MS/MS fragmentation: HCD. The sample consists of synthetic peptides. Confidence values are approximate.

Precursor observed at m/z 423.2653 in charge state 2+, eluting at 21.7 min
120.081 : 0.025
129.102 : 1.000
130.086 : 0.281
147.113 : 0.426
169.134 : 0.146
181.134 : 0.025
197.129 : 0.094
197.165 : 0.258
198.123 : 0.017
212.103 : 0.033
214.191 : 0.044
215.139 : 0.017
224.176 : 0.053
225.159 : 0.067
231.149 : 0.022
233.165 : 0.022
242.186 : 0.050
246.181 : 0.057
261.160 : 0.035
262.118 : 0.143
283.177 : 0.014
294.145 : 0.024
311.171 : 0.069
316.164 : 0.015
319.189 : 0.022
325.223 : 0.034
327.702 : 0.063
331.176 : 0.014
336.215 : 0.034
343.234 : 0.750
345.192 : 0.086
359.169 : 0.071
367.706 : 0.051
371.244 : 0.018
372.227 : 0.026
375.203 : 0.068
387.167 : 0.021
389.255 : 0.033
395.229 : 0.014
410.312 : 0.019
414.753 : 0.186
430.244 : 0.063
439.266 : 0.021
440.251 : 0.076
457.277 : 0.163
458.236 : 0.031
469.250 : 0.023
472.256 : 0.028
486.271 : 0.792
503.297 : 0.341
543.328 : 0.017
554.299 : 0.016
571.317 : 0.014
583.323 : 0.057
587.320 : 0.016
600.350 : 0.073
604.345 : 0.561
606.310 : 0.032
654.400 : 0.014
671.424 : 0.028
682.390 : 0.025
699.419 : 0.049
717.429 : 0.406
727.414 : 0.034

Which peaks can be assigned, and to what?
129.102 y1-H2O, 486.271 b4-NH3, 343.234 y3, 604.345 y5, 147.113 y1, 717.429 y6, 503.297 b4, 130.086 y1-NH3, 414.753 parent-NH3 2+, 457.277 y4, 169.134 PV-CO internal, 262.118 FN internal, 197.129 PV internal, 440.251 y4-NH3, 600.350 b5, 359.169 FNP internal, 311.171 NPV internal, 375.203 IFN internal, 225.159 b2-NH3, 246.181 y2, 583.323 b5-NH3, 224.176 b2-H2O, 242.186 b2, 699.419 b6, 214.191 a2, 261.160 IF internal, 325.223 y3-H2O, 389.255 b3, 212.103 NP internal, 472.256 IFNP internal, 671.424 a6, 372.227 b3-NH3, 682.390 b6-NH3, 120.081 imm(F), 233.165 IF-CO internal, 439.266 y4-H2O, 371.244 b3-H2O, 587.320 y5-NH3

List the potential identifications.
KIFNPVK (confidence 0.99)

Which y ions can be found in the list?
y1, y2, y3, y4, y5 and y6.

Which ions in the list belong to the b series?
b2, b3, b4, b5 and b6.